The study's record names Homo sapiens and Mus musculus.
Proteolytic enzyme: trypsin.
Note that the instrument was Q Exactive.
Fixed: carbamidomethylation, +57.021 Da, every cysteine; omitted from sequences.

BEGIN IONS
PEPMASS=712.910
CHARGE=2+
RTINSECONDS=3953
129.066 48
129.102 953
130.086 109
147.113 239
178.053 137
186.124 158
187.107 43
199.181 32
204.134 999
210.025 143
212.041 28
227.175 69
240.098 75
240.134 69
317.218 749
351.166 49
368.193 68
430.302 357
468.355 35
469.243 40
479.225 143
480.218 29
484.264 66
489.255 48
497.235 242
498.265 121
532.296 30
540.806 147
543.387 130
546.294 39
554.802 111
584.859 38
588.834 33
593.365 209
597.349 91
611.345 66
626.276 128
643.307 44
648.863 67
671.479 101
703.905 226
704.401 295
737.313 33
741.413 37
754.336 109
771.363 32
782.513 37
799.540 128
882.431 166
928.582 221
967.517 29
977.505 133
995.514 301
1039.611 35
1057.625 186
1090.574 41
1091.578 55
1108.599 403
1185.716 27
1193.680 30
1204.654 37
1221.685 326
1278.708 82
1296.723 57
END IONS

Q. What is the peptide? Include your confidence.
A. [Gln->pyro-Glu]-QQKEEQKIILGK (confidence 0.99)

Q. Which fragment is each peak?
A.
  147.113 y1
  204.134 y2
  317.218 y3
  430.302 y4
  543.387 y5
  671.479 y6
  799.540 y7
  928.582 y8
  1057.625 y9
  1185.716 y10
  593.365 y10++
  240.098 b2
  368.193 b3
  497.235 b4
  626.276 b5
  754.336 b6
  882.431 b7
  995.514 b8
  498.265 b8++
  1108.599 b9
  554.802 b9++
  1221.685 b10
  611.345 b10++
  1278.708 b11
  129.102 y1-H2O
  130.086 y1-NH3
  186.124 y2-H2O
  187.107 y2-NH3
  782.513 y7-NH3
  1039.611 y9-H2O
  351.166 b3-NH3
  479.225 b4-H2O
  737.313 b6-NH3
  977.505 b8-H2O
  489.255 b8-H2O++
  1091.578 b9-NH3
  546.294 b9-NH3++
  1204.654 b10-NH3
  469.243 a4
  967.517 a8
  1193.680 a10
  703.905 prec-H2O++
  704.401 prec-NH3++
  199.181 II-CO internal
  227.175 II internal
  468.355 KIIL internal

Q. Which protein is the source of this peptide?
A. Arginine and glutamate-rich protein 1 (ARGLU1, Q9NWB6, Homo sapiens), residues 247 to 258 (shared; other genes: 1).

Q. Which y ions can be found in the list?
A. y1, y2, y3, y4, y5, y6, y7, y8, y9 and y10.

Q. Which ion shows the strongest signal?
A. The peak at m/z 204.134 comes from y2, that is, the last 2 residues (GK), charge 1+.